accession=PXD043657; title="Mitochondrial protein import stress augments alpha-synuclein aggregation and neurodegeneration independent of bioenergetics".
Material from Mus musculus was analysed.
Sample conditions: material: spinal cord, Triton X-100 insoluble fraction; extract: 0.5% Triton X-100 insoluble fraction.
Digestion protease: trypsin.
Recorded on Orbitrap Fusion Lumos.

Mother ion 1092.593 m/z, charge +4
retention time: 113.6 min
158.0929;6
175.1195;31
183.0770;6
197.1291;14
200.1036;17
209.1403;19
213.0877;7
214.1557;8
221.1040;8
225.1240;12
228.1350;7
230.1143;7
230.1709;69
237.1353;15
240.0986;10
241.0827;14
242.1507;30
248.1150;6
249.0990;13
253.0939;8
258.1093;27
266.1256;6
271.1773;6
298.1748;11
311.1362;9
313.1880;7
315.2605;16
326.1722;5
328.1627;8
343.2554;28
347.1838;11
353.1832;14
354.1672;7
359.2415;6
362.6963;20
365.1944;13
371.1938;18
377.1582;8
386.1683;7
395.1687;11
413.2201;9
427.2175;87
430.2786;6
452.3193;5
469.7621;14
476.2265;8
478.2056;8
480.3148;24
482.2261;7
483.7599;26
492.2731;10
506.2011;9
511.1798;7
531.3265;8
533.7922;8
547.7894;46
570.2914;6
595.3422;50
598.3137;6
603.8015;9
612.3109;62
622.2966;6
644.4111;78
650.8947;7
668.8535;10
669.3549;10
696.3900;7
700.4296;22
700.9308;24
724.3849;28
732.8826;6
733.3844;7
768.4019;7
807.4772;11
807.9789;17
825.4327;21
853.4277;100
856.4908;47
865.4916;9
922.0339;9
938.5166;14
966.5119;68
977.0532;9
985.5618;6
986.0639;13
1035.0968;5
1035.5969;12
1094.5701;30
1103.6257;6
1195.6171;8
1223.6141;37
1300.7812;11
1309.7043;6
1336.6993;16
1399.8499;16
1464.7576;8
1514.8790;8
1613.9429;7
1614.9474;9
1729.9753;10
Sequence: [TMT6plex]-LHDEEIQELQAQIQEQHVQIDVDVSK[TMT6plex]PDLTAALR (confidence 0.99)
Modifications: a TMT 6/10/11-plex tag on the N-terminus and a TMT 6/10/11-plex tag on K26 | Theoretical neutral mass: 4366.3174 Da | Bond coverage: 24 of 33 | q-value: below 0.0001 | Organism: Mus musculus | Precursor neutral mass: 4366.343 Da
Peak annotations: y1-NH3 at 158.09 | y1 at 175.12 | internal QA at 200.10 | internal HV-CO at 209.14 | internal PD at 213.09 | internal IQ-CO at 214.16 | internal VQ at 228.14 | internal QE-CO at 230.11 | intact tag at 230.17 | internal HV at 237.14 | internal QE-H2O at 240.10 | internal IQ at 242.15 | internal HD at 253.09 | internal QE at 258.11 | internal QH at 266.13 | y2-NH3 at 271.18 | b3²⁺ at 298.17 | internal LQA at 313.19 | a1 at 315.26 | internal PDL at 326.17 | internal QAQ at 328.16 | b1 at 343.26 | internal EIQ-H2O at 353.18 | y3 at 359.24 | b4²⁺ at 362.70 | internal QHV at 365.19 | internal EIQ at 371.19 | internal EQH-H2O at 377.16 | internal QEQ at 386.17 | internal EQH at 395.17 | b5²⁺ at 427.22 | y4 at 430.28 | a2 at 452.32 | b2 at 480.31 | b6²⁺ at 483.76 | internal HDEE at 511.18 | y5 at 531.33 | b7²⁺ at 547.79 | b3 at 595.34 | b8-NH3²⁺ at 603.80 | b8²⁺ at 612.31 | y6 at 644.41 | y10²⁺ at 650.89 | b9²⁺ at 668.85 | b9²⁺ M+1 at 669.35 | a4 at 696.39 | y11²⁺ at 700.43 | y11²⁺ M+1 at 700.93 | b4 at 724.38 | b10²⁺ at 732.88 | b10²⁺ M+1 at 733.38 | b11²⁺ at 768.40 | y13²⁺ at 807.48 | y13²⁺ M+1 at 807.98 | a5 at 825.43 | b5 at 853.43 | y8 at 856.49 | a6 at 938.52 | b6 at 966.51 | y16-NH3²⁺ at 977.05 | y16²⁺ at 985.56 | y16²⁺ M+1 at 986.06 | y17²⁺ at 1035.10 | y17²⁺ M+1 at 1035.60 | b7 at 1094.57 | y18²⁺ at 1103.63 | a8 at 1195.62 | b8 at 1223.61 | y10 at 1300.78 | b9 at 1336.70 | y11 at 1399.85 | b10 at 1464.76 | y12 at 1514.88 | y13 at 1613.94 | y13 M+1 at 1614.95